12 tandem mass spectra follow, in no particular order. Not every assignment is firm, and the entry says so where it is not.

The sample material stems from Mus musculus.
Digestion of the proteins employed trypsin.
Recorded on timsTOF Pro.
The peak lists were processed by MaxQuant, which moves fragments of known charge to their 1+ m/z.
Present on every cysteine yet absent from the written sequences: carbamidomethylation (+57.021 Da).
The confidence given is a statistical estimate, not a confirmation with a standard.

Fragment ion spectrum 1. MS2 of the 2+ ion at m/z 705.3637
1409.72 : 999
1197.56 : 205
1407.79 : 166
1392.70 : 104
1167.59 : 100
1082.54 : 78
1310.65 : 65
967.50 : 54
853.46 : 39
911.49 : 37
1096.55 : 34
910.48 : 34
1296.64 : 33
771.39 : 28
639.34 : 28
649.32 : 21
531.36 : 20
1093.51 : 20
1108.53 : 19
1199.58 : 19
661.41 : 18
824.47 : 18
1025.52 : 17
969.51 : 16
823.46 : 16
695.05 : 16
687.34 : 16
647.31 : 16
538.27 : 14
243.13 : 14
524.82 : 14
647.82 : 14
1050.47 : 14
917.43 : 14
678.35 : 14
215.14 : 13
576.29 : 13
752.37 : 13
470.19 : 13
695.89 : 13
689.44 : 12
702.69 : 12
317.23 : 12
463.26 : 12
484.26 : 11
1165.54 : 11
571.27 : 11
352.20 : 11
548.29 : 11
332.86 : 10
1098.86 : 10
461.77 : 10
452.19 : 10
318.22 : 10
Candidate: IEAENK[+86.0368]YDTIK
How sure: tentative, 40%
Other possibilities: something else (tentative, 60%)
Annotation: y5 639.34; y6 853.46; y7 967.50; y7 2+ 484.26; y8 1096.55; y9 1167.59; y10 1296.64; b6 771.39; b7-NH3 917.43; a2 215.14; parent 1409.72

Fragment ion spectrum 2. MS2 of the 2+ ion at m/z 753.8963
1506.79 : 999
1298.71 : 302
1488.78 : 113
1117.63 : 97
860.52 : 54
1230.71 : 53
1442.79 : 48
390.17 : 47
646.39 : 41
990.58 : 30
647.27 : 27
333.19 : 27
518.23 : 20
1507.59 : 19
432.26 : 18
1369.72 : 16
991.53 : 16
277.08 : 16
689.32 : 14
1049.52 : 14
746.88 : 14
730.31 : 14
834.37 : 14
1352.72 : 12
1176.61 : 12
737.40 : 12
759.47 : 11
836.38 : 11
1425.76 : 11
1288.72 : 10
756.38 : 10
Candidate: M[+15.9949]ELQETIK[+86.0368]VWK
How sure: good, 90%
PTMs: oxidation on M1 and hydroxyisobutyrylation on K8
Calculated monoisotopic mass: 1505.7800 Da
Precursor error: -1.3 ppm
Annotation: y2 333.19; y3 432.26; y4 646.39; y5 759.47; y6 860.52; y8 1117.63; y9 1230.71; b2 277.08; b3 390.17; b4 518.23; b5 647.27; b6-H2O 730.31; parent 1506.79

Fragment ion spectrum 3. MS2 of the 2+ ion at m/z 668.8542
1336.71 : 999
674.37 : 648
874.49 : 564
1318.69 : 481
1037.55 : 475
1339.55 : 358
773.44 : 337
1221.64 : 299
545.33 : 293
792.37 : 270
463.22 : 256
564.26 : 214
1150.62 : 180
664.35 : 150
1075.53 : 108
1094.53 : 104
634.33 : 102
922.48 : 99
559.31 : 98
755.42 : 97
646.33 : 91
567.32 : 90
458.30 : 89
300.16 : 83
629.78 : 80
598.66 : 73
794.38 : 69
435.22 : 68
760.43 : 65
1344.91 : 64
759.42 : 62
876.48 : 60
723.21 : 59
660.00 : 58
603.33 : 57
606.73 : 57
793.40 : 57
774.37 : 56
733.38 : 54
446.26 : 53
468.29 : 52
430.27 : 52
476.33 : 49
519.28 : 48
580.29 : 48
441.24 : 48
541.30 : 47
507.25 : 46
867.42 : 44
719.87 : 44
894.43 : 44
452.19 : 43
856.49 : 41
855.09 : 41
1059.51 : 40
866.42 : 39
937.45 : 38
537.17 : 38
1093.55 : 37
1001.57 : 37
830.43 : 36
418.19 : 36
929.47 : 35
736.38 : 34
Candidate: ADLYTVESKK[+86.0368]P
How sure: tentative, 50%
Other possibilities: ADLYTVESK[+86.0368]KP (tentative, 40%)
Positional isomers that this scan does not fully resolve.
Annotation (top candidate): y3 458.30; y4 545.33; y5 674.37; y6 773.44; y7 874.49; y8 1037.55; y8 2+ 519.28; y9 1150.62; b3 300.16; b4 463.22; b5 564.26; b7 792.37; b10 1221.64; y6-H2O 755.42; y7-H2O 856.49; y9-NH3 2+ 567.32; b7-H2O 774.37; a4 435.22; parent 1336.71; SKK[+86.0368] internal 430.27

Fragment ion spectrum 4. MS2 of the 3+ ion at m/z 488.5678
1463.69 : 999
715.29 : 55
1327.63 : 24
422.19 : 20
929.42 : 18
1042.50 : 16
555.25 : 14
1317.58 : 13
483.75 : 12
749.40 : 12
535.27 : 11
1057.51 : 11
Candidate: HFHIK[+86.0368]CFTCK
How sure: tentative, 40%
Other possibilities: something else (tentative, 60%)
Annotation: y4 555.25; y5 715.29; y6 929.42; y7 1042.50; b3 422.19; b4 535.27; b5 749.40; b9 1317.58; parent 1463.69

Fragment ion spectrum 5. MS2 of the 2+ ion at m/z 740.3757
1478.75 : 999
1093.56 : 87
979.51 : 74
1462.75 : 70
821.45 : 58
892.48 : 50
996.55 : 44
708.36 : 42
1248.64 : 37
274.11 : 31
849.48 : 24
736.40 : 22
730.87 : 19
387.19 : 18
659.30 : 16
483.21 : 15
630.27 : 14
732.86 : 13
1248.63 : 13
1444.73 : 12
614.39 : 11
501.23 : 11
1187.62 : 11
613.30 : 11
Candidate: SDALNSAIDK[+86.0368]MTK
How sure: good, 85%
Other possibilities: something else (speculative, 15%)
PTMs: hydroxyisobutyrylation on K10
Calculated monoisotopic mass: 1478.7287 Da
Precursor error: +5.5 ppm
Annotation: y5 708.36; y6 821.45; y7 892.48; y8 979.51; y9 1093.56; b3 274.11; b4 387.19; b5 501.23; b7 659.30

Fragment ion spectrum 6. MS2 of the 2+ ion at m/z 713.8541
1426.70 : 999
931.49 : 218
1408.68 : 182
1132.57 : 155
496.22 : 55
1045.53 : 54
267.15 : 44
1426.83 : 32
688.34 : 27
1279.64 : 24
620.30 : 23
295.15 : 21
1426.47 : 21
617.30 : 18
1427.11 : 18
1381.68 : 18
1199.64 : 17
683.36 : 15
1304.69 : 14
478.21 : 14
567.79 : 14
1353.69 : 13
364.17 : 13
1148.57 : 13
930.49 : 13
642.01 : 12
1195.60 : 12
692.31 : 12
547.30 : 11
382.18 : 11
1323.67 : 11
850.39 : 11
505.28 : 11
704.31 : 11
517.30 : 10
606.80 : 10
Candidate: FFSNPK[+86.0368]DFNPK
How sure: good, 90%
PTMs: hydroxyisobutyrylation on K6
Calculated monoisotopic mass: 1425.6929 Da
Precursor error: +0.5 ppm
Annotation: y4 505.28; y5 620.30; y7 931.49; y8 1045.53; y9 1132.57; y10 1279.64; b2 295.15; b3 382.18; b4 496.22; b3-H2O 364.17; b4-H2O 478.21; a2 267.15; parent 1426.70

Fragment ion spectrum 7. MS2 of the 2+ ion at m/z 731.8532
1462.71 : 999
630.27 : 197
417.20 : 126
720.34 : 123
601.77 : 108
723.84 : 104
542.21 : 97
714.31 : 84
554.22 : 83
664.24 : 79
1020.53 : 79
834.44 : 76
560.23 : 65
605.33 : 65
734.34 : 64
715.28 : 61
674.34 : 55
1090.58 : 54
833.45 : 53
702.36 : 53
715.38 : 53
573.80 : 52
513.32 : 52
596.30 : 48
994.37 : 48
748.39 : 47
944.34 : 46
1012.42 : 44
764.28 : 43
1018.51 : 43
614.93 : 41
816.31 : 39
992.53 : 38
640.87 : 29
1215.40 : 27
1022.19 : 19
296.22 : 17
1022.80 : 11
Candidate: TEDVNALDSEK[+86.0368]R
How sure: tentative, 40%
Other possibilities: something else (tentative, 60%)
Annotation: y4 605.33; y5 720.34; y6 833.45; y8 1018.51; b6 630.27; b5-NH3 542.21

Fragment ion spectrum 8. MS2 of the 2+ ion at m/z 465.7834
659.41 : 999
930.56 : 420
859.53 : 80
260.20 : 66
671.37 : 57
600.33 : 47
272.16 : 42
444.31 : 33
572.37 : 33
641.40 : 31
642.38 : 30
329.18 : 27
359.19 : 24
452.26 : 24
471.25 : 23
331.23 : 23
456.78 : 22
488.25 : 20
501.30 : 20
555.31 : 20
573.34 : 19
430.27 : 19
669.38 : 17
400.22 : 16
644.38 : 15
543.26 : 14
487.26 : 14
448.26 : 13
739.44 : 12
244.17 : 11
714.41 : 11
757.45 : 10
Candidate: AK[+72.0211]SQIALK
How sure: good, 90%
PTMs: lactylation on K2
Calculated monoisotopic mass: 929.5546 Da
Precursor error: -2.5 ppm
Annotation: y2 260.20; y3 331.23; y4 444.31; y5 572.37; y6 659.41; y7 859.53; y7 2+ 430.27; b2 272.16; b3 359.19; b4 487.26; b5 600.33; b6 671.37; y6-H2O 641.40; y6-NH3 642.38; a2 244.17; parent-H2O 2+ 456.78; parent 930.56; SQI internal 329.18; SQIA internal 400.22

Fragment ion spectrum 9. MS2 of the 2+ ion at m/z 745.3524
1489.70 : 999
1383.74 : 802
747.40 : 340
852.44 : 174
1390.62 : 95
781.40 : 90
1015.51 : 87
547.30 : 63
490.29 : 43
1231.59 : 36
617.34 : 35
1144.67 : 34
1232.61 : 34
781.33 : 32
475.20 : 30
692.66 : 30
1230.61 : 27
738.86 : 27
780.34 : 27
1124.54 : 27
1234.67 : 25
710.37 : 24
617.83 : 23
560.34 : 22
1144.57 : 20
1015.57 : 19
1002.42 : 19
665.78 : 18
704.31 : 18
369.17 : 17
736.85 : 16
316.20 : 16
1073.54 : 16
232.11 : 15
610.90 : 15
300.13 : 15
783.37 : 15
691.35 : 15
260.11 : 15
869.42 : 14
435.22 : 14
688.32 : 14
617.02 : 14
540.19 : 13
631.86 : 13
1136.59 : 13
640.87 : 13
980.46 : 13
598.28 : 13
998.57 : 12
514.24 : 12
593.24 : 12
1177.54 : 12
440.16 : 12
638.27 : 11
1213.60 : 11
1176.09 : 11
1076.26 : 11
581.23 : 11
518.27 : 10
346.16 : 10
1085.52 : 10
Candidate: VCSQYAAYGK[+86.0368]EK
How sure: good, 85%
Other possibilities: something else (speculative, 15%)
PTMs: hydroxyisobutyrylation on K10
Calculated monoisotopic mass: 1488.6919 Da
Precursor error: -1.1 ppm
Annotation: y3 490.29; y4 547.30; y5 710.37; y6 781.40; y7 852.44; y8 1015.51; y10 1230.61; y11 1390.62; b2 260.11; b4 475.20; b5 638.27; b7 780.34; a2 232.11; parent-NH3 2+ 736.85; parent 1489.70

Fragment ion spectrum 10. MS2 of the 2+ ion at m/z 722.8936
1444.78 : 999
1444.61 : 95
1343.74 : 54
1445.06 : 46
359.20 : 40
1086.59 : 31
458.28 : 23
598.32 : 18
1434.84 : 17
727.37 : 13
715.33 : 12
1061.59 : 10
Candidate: TPGGAK[+86.0368]EFLVPSR
How sure: tentative, 40%
Other possibilities: something else (tentative, 60%)
Annotation: y3 359.20; y4 458.28; y8 1061.59; y12 1343.74; b6 598.32; b7 727.37; b10 1086.59; parent 1444.78

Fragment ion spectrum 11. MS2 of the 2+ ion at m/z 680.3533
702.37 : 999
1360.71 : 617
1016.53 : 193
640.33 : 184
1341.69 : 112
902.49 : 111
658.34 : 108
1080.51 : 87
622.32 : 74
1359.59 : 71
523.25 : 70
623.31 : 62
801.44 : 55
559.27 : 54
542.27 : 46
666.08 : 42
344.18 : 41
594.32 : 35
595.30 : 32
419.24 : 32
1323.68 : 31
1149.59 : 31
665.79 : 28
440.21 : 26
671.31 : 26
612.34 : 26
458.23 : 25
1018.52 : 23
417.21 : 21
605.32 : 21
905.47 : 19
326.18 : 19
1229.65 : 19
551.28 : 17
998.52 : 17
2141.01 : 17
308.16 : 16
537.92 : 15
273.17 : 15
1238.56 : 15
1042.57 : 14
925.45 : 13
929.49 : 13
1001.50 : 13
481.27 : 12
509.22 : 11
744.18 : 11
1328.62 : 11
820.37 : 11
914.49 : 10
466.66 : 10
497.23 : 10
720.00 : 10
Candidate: EK[+86.0368]NTVPWFPR
How sure: good, 90%
PTMs: hydroxyisobutyrylation on K2
Calculated monoisotopic mass: 1358.6983 Da
Precursor error: -4.6 ppm
Annotation: y3 419.24; y4 605.32; y5 702.37; y6 801.44; y7 902.49; y8 1016.53; b2 344.18; b3 458.23; b4 559.27; b5 658.34; y8-H2O 998.52; b2-H2O 326.18; b3-H2O 440.21; b5-H2O 640.33

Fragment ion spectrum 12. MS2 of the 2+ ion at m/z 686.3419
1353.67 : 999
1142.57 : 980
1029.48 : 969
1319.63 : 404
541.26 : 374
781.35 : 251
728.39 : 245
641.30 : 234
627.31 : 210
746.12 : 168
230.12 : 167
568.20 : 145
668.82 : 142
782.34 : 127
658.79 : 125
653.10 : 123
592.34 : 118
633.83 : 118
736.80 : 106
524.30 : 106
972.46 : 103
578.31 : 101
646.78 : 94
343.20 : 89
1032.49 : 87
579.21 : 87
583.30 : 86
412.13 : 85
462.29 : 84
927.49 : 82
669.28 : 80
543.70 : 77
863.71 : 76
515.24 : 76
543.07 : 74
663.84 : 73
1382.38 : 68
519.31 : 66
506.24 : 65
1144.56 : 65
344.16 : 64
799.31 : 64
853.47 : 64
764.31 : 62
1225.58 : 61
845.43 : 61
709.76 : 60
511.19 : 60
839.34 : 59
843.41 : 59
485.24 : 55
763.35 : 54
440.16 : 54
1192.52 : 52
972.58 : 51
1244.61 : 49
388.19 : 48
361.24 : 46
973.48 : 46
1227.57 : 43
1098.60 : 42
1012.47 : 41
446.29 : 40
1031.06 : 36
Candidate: TQLGEDHEK[+86.0368]TK
How sure: good, 90%
PTMs: hydroxyisobutyrylation on K9
Calculated monoisotopic mass: 1370.6678 Da
Precursor error: +1.1 ppm
Annotation: y3 462.29; y5 728.39; y6 843.41; y7 972.46; y8 1029.48; y8 2+ 515.24; y9 1142.57; b2 230.12; b3 343.20; b7 781.35; b10 1225.58; y8-NH3 1012.47; y8-H2O 2+ 506.24; y10-NH3 2+ 627.31; b7-H2O 763.35; b7-NH3 764.31